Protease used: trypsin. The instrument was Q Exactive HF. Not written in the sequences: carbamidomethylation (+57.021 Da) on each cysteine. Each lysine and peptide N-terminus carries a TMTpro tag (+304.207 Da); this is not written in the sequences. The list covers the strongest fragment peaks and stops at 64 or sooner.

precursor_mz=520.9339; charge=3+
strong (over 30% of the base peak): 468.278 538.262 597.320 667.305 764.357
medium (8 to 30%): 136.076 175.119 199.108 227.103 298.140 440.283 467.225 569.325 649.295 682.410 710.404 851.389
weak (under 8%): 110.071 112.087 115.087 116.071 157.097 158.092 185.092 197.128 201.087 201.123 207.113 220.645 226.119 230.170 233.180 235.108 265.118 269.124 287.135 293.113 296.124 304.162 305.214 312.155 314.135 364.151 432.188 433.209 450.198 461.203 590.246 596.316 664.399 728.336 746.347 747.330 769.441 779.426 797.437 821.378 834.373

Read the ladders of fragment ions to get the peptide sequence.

For precursor m/z 520.9339 and charge 3+: neutral mass 1559.780 Da.

y ions read from the C-terminal end; the starting point is water plus a proton (19.018):
y1 175.119: +156.101 = R
y2 304.162: +129.043 = E
y3 467.225: +163.063 = Y
y4 538.262: +71.037 = A
y5 667.305: +129.043 = E
y6 764.357: +97.052 = P
y7 851.389: +87.032 = S
End of the y ladder to MH+: 709.40 = an open gap

The b-ion series, read from the N-terminus, with a start of 1.007 (one proton):
b1 468.278: +467.271 = Y with the terminal +304.21
b2 597.320: +129.042 = E
b3 710.404: +113.084 = L/I
b4 797.437: +87.033 = S

The peptide that matches is YEISPEAYER, with a calculated mass of 1559.779 Da. The masses do not tell L from I, so that choice is not read from the ladders.

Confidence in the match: very strong
Annotation:
- 175.119: y1
- 304.162: y2
- 467.225: y3
- 538.262: y4
- 667.305: y5
- 764.357: y6
- 851.389: y7
- 468.278: b1
- 597.320: b2
- 710.404: b3
- 797.437: b4
- 158.092: y1-NH3
- 287.135: y2-NH3
- 450.198: y3-NH3
- 649.295: y5-H2O
- 746.347: y6-H2O
- 747.330: y6-NH3
- 779.426: b4-H2O
- 440.283: a1
- 569.325: a2
- 682.410: a3
- 769.441: a4
- 157.097: internal-SP-CO
- 185.092: internal-SP
- 199.108: internal-PE-CO
- 201.087: internal-EA
- 201.123: internal-IS
- 207.113: internal-AY-CO
- 227.103: internal-PE
- 235.108: internal-AY
- 265.118: internal-YE-CO
- 293.113: internal-YE
- 296.124: internal-SPE-H2O
- 298.140: internal-PEA
- 314.135: internal-SPE
- 364.151: internal-EAY
- 461.203: internal-PEAY
- 590.246: internal-PEAYE
- 112.087: imm. R-NH3
- 136.076: imm. Y
- 305.214: cleaved tag